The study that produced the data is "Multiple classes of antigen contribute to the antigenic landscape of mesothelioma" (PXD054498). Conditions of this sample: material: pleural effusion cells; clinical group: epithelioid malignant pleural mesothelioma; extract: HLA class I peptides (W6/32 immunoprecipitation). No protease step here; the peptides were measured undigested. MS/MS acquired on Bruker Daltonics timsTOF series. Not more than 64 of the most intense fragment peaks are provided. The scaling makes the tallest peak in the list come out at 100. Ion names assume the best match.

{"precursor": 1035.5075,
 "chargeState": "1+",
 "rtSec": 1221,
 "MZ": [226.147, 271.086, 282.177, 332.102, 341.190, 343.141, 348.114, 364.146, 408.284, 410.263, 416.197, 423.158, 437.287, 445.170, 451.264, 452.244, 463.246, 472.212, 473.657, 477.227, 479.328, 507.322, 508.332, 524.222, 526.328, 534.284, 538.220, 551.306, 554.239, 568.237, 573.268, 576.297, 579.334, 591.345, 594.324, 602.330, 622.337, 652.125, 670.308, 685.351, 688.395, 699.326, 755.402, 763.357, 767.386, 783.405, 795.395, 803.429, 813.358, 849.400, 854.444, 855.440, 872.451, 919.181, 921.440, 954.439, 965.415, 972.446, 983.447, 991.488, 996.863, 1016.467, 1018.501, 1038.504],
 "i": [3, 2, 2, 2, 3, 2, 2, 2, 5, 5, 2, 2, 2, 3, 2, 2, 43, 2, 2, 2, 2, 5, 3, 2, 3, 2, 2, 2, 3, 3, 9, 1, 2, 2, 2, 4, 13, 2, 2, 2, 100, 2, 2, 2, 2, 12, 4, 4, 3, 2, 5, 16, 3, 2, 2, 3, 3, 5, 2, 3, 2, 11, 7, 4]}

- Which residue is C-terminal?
  Tyrosine, i.e. Y.

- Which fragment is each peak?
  [(282.177, "int(PLA)"), (348.114, "b3"), (445.170, "b4"), (463.246, "y4"), (472.212, "int(MDPK)"), (507.322, "int(PKPLA)"), (508.332, "int(PKPLA) isotope"), (573.268, "b5"), (591.345, "y5"), (670.308, "b6"), (688.395, "y6"), (755.402, "a7"), (783.405, "b7"), (803.429, "y7"), (854.444, "b8"), (1018.501, "parent-NH3")]

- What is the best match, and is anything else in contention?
  TMDPKPLAY
Chance of being right: 0.99